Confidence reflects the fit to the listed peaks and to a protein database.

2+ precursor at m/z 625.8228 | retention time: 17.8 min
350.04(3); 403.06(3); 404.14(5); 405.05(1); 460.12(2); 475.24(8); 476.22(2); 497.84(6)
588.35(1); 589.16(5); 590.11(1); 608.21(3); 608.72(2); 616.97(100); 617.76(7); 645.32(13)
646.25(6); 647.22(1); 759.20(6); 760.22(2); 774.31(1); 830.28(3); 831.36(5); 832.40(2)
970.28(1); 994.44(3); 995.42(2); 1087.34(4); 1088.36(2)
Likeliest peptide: QQYGEGIASAVK (prob. 99%)
Molecular formula: C54H87N15O19
Calculated mass: 1249.6303 Da
Mass error: +0.6 ppm
Share of listed intensity explained: 87%
Backbone bonds with an ion: 5 of 11
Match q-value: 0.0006
Residues whose order the peaks leave open: G4-E5, G6-I7, S9-K12
Ions assigned: y4 at 404.14; y5 at 475.24; y7 at 645.32; y9 at 831.36; y10 at 994.44; y10^2 at 497.84; b3-NH3 at 403.06; b4-NH3 at 460.12; b5-NH3 at 589.16; b7-NH3 at 759.20; b8-NH3 at 830.28; b11-NH3 at 1087.34; precursor-H2O^2 at 616.97; y4+i at 405.05; y5+i at 476.22; b5-NH3+i at 590.11; b7-NH3+i at 760.22; y9+i at 832.40; y10+i at 995.42; b11-NH3+i at 1088.36

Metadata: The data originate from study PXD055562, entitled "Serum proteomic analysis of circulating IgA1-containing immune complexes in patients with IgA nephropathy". Conditions of this sample: organism: Homo sapiens; material: blood serum; extract: polymeric IgA1 fraction. Cleaved with trypsin. Analysis was carried out on LTQ Orbitrap Velos. Low-resolution MS/MS; allow 0.5 m/z on fragment masses.